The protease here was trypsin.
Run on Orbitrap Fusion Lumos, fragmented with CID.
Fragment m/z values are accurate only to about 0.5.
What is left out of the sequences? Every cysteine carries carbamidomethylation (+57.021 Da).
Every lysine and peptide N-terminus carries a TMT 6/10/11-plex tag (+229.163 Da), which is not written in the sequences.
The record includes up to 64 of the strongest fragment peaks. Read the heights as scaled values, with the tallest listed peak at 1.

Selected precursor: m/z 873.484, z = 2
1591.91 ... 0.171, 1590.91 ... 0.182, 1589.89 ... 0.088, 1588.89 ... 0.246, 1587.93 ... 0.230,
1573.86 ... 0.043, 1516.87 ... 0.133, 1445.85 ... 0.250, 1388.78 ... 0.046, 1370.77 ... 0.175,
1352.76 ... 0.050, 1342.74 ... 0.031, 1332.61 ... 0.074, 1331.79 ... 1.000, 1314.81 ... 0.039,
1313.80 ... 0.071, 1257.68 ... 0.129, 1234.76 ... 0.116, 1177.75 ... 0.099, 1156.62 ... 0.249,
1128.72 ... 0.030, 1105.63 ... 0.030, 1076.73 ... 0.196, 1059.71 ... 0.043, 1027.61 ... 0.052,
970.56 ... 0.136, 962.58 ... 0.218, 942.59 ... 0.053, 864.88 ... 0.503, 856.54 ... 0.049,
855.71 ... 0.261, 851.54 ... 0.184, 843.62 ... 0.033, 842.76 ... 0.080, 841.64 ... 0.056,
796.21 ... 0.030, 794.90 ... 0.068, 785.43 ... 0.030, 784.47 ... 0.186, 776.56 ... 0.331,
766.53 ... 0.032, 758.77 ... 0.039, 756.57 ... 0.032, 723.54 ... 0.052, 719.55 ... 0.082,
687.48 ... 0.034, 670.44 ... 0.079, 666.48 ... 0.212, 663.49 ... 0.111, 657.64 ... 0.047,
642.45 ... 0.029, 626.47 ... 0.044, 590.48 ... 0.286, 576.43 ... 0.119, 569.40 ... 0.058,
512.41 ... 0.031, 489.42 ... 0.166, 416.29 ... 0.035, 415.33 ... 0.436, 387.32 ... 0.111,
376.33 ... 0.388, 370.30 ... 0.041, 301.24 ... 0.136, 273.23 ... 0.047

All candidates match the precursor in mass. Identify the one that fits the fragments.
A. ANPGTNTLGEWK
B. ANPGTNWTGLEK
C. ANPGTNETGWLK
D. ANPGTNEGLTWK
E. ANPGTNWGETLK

E, namely ANPGTNWGETLK. Count the b and y ions that match: 16 for A, 19 for B, 18 for C, 19 for D and 24 for E.

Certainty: 99%
Marked peaks: 273.23: a1, 301.24: b1, 376.33: y1, 387.32: a2, 415.33: b2, 416.29: b2+i, 489.42: y2, 512.41: b3, 569.40: b4, 590.48: y3, 642.45: a5, 666.48: y10(2+), 670.44: b5, 719.55: y4, 723.54: y11(2+), 756.57: a6, 766.53: b6-18, 776.56: y5, 784.47: b6, 785.43: b6+i, 864.88: p-18(2+), 942.59: a7, 962.58: y6, 970.56: b7, 1027.61: b8, 1059.71: y7-17, 1076.73: y7, 1128.72: a9, 1156.62: b9, 1177.75: y8, 1234.76: y9, 1257.68: b10, 1313.80: y10-18, 1331.79: y10, 1332.61: y10+i, 1342.74: a11, 1352.76: b11-18, 1370.77: b11, 1445.85: y11